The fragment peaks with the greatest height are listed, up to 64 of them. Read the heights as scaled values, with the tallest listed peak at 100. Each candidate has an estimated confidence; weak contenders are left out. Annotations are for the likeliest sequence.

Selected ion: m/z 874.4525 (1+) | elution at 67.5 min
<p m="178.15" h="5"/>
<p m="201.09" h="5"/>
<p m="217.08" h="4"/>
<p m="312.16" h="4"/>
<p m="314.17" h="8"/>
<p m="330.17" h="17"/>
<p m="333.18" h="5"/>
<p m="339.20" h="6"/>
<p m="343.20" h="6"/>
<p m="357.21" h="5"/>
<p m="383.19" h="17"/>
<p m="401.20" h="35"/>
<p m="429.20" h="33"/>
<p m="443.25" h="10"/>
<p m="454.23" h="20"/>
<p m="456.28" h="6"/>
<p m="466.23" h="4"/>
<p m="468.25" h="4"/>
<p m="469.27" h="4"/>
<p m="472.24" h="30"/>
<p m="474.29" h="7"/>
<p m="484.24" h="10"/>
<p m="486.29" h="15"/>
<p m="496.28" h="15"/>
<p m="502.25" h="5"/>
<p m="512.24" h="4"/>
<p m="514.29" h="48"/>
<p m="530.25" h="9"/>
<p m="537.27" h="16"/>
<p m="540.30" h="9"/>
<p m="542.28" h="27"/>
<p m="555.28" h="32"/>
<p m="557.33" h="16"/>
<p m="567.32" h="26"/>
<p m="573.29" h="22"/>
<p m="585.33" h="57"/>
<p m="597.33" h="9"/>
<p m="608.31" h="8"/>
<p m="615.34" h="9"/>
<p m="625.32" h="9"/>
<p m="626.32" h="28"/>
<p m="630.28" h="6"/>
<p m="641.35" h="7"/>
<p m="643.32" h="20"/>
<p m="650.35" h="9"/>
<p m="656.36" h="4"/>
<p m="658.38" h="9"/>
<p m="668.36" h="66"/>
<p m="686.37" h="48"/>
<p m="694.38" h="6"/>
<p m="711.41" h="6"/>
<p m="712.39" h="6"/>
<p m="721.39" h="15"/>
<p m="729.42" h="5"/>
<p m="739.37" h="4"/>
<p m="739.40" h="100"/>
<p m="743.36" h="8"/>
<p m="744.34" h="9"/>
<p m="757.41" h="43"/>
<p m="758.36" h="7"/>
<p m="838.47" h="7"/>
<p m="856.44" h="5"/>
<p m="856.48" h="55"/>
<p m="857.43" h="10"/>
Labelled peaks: y3 333.18, b2 201.09, b3 314.17, b4 429.20, b5 542.28, y6-H2O 656.36, b6-H2O 625.32, b7-H2O 739.37, precursor-H2O 856.44, precursor-NH3 857.43
Rank 1: AEIDITNV
ID confidence: probable
PTMs: none
Chemical formula: C37H63N9O15
Calculated mass: 873.4444 Da
Backbone bonds with an ion: 4 of 7
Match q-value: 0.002
Source protein: Condensin complex subunit 3 (NCAPG, Q9BPX3)
Species: Homo sapiens
Precursor neutral mass: 873.445 Da
Residues the ladder does not order: A1-E2, T6-V8
Likely interfering peptide: ALSELATAV/1 at m/z 874.49, with b4 401.20, y5 474.29, b5 514.29, b6 585.33, b7 686.37, b8 757.41

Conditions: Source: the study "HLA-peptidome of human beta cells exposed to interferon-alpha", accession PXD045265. Sample source (organism): Homo sapiens. Immunopeptidomics of the human ECN90 beta-cell line, resting or exposed to interferon-alpha, to see how the cytokine changes the HLA class I peptide repertoire. Only interferon-alpha-treated runs are present in this subset, with biological replicates split into odd and even HPLC fractions. Experimental condition: strain: ECN90 beta-cell line; material: pancreatic beta cells; treatment: interferon-alpha; fraction: odd HPLC fractions pool. No protease step here; the peptides were measured undigested. Recorded on Q Exactive HF.